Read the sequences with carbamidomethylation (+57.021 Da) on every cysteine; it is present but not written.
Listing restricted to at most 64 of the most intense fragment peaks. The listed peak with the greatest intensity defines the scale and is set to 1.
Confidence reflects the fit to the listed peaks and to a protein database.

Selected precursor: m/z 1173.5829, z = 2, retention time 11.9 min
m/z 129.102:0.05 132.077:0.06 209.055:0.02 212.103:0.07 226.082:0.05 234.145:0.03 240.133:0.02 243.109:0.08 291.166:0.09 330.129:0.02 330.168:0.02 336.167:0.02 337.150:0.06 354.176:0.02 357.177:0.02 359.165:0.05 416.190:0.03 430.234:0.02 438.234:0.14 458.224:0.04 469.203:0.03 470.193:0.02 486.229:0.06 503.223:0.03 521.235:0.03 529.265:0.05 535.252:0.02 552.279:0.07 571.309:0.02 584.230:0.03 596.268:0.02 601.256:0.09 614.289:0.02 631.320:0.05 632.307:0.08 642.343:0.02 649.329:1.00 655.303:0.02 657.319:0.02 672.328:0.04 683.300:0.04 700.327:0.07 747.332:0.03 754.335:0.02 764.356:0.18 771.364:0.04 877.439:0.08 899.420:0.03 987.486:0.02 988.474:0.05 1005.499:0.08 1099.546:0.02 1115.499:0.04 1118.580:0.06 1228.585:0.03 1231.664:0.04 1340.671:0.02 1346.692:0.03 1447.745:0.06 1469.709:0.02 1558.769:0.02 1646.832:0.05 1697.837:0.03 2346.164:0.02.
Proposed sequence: NQKDDVAQTDLLQIDPNFGSK (prob. 99%)
PTMs: none
Molecular formula: C100H160N28O37
Calculated mass: 2345.1499 Da
Mass error: +0.6 ppm
Explained intensity: 86%
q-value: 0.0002
Residues whose order the peaks leave open: N1-Q2, S20-K21
Annotated peaks:
649.329	y6
764.356	y7
438.234	y4
601.256	b5
291.166	y3
243.109	b2
877.439	y8
632.307	y6-NH3
1005.499	y9
552.279	y5
700.327	b6
212.103	PN internal
1118.580	y10
486.229	b4
1447.745	y13
1646.832	y15
988.474	y18^2+
129.102	y1-H2O
631.320	y6-H2O
226.082	b2-NH3
458.224	KDDV internal
771.364	b7
1231.664	y11
672.328	a6
683.300	b6-NH3
1115.499	b10
584.230	b5-NH3
899.420	b8
1346.692	y12
503.223	PNFGS internal
469.203	b4-NH3
416.190	PNFG internal
234.145	y2
1697.837	b15
1228.585	b11
747.332	y7-NH3
535.252	y5-NH3
330.168	TDL internal
1558.769	y14-NH3
2346.164	prec
354.176	b3-NH3
330.129	DDV internal
754.335	b7-NH3
987.486	y9-H2O
1469.709	b13
357.177	QID internal

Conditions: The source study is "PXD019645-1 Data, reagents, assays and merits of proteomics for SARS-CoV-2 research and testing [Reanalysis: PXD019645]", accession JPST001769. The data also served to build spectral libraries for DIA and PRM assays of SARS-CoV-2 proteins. The peptides result from digestion with trypsin. The data come from Orbitrap Fusion Lumos.